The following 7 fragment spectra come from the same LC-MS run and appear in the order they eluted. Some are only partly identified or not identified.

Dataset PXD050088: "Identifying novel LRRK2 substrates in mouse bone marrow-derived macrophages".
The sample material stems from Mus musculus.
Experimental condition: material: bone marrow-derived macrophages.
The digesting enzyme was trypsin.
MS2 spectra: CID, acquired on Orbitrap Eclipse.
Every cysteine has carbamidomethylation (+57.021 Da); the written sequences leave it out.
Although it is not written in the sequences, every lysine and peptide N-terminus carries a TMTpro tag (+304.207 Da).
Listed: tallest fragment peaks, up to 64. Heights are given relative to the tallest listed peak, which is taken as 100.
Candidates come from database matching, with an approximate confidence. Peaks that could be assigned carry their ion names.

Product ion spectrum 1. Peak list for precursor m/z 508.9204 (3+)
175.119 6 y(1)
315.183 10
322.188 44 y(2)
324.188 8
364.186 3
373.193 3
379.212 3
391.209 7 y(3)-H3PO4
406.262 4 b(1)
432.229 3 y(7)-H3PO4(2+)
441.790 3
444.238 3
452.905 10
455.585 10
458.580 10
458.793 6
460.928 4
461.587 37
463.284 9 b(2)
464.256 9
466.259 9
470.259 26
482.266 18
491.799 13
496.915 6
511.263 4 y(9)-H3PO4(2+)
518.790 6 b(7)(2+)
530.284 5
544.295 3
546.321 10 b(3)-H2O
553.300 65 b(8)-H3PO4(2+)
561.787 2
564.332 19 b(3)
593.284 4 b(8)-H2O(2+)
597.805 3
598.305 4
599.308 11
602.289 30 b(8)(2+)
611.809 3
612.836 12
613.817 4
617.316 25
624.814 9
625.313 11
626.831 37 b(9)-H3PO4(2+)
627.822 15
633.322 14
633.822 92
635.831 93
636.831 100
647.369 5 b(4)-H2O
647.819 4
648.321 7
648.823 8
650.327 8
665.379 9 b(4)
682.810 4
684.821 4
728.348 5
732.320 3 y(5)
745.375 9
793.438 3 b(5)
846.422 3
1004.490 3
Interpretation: TGTTQSRS[Phospho]FR [firm]
Elemental formula: C54[13C]7H103N18[15N]2O23P
Source protein: PDZ and LIM domain protein 5 (Pdlim5, Q8CI51)

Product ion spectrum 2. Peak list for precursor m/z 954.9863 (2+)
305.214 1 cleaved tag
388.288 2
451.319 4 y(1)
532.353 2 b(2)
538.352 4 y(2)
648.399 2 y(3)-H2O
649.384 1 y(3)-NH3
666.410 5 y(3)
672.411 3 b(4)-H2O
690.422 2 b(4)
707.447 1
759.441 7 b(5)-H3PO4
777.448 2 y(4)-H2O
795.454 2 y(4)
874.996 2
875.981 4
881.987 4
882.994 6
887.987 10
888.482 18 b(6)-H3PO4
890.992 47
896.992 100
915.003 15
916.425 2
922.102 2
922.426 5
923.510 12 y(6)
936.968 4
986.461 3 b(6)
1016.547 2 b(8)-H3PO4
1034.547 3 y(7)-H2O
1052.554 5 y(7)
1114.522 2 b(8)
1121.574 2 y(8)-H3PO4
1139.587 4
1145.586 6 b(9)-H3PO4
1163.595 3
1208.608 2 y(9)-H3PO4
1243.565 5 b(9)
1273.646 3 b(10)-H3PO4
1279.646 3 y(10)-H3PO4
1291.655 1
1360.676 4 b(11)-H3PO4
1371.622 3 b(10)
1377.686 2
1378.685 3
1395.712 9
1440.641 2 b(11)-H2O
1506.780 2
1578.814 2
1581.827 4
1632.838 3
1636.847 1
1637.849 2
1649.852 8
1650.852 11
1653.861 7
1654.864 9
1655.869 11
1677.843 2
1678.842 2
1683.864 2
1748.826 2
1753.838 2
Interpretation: ARASS[Phospho]EGAEQSK [fair] / ARAS[Phospho]SEGAEQSK [speculative]
Source protein: Bridging integrator 2 (Bin2, D3Z6Q9)

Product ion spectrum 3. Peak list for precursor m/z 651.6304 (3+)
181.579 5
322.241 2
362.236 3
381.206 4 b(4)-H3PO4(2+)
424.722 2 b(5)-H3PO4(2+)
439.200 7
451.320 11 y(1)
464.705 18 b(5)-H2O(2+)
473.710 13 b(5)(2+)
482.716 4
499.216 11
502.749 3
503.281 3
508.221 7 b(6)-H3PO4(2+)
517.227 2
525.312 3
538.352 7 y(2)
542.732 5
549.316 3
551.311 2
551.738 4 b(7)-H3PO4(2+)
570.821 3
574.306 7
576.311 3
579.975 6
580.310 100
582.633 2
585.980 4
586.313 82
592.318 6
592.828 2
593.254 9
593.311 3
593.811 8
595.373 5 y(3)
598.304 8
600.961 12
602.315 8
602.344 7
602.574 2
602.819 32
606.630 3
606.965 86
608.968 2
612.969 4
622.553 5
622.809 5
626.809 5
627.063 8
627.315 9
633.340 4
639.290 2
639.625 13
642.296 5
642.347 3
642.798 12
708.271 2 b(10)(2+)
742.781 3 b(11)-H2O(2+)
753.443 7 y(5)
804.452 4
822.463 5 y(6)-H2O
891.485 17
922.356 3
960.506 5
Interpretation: RAS[Phospho]CSS[Phospho]STGGSK [speculative] / RAS[Phospho]CSSS[Phospho]TGGSK [speculative] / RAS[Phospho]CS[Phospho]SSTGGSK [speculative] / RASCS[Phospho]S[Phospho]STGGSK [speculative]
Source protein: Glycogen [starch] synthase, muscle (Gys1, Q9Z1E4)

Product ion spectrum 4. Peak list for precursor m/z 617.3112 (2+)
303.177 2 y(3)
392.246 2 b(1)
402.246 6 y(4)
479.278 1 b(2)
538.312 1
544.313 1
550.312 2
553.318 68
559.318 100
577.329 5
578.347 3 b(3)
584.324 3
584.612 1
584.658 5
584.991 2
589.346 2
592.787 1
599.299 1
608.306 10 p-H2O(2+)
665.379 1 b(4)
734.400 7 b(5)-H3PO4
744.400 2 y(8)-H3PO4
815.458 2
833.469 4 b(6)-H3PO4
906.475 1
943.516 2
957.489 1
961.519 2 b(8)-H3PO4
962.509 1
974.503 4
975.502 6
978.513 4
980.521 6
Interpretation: SSVSS[Phospho]VGAR [good]
Elemental formula: C41[13C]7H86N13[15N]2O20P
Source protein: FERM domain-containing protein 8 (Frmd8, Q3UFK8)

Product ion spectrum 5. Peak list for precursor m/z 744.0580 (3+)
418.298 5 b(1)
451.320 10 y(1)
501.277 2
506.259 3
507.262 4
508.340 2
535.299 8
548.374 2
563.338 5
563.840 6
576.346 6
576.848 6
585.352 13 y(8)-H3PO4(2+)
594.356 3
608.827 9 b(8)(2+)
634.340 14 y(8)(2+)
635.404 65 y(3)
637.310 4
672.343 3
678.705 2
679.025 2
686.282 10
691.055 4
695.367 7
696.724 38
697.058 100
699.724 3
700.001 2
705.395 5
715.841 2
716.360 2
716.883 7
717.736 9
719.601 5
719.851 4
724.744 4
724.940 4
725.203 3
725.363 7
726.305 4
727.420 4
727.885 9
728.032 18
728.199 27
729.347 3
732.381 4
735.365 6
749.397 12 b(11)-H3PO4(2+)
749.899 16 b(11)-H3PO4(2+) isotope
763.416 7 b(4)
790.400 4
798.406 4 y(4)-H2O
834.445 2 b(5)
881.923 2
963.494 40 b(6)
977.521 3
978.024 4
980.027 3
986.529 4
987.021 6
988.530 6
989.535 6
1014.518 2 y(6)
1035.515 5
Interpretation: LSEEAEPRPTT[Phospho]PSK [good] / LSEEAEPRPT[Phospho]TPSK [speculative]
Elemental formula: C81[13C]14H159N20[15N]4O34P
Source protein: Serine/threonine-protein kinase 10 (Stk10, O55098)

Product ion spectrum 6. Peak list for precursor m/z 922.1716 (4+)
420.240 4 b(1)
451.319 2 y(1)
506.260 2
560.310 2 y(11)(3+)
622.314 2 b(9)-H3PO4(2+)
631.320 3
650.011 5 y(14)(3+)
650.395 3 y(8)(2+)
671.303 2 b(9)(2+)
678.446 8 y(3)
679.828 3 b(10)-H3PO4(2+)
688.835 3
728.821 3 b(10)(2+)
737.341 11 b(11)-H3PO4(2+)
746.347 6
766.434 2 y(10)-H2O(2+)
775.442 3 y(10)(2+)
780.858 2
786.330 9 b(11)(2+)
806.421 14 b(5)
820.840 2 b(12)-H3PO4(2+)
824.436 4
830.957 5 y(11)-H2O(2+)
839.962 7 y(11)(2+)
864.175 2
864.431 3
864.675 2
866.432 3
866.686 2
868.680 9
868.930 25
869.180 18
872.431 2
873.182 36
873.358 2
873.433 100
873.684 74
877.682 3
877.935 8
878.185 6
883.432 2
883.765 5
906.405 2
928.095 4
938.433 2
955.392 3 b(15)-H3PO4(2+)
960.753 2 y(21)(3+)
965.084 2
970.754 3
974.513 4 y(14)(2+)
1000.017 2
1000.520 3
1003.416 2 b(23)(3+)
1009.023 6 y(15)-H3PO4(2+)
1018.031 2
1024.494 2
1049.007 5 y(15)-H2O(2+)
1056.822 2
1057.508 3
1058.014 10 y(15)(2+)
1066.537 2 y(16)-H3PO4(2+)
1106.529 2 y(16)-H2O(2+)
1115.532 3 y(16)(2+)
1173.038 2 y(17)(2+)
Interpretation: DVGTEPRS[Phospho]DDDS[Phospho]PGDESYPRRPDNLK [good]
Elemental formula: C135[13C]14H237N39[15N]4O61P2
Source protein: Lysosomal-trafficking regulator (Lyst, P97412)

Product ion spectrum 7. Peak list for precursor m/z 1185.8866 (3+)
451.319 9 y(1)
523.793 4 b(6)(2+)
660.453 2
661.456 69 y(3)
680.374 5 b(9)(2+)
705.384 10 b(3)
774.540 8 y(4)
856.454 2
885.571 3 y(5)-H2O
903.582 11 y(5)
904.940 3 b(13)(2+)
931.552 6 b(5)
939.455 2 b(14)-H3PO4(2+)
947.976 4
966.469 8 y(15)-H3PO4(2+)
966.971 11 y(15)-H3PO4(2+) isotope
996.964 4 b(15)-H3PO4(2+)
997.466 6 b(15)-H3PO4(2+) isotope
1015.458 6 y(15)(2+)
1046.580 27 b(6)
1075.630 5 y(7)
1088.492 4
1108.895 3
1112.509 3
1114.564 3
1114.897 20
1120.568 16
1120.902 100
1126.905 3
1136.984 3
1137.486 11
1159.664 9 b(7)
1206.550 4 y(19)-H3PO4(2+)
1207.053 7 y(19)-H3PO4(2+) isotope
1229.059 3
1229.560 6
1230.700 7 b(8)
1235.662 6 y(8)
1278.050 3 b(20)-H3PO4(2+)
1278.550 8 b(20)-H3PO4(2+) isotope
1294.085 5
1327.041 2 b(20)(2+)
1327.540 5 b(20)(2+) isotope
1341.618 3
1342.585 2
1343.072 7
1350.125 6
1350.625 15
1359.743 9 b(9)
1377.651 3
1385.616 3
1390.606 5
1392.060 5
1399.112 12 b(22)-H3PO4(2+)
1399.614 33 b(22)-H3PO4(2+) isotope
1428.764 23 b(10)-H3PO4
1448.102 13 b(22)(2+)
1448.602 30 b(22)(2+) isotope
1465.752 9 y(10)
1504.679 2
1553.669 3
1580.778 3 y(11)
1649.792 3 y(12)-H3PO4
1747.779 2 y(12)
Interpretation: REDLLDLAES[Phospho]PNAS[Phospho]DTECGDEIPLK [firm]
Elemental formula: C131[13C]14H239N33[15N]4O59P2S
Source protein: GRAM domain-containing protein 4 (Gramd4, Q8CB44)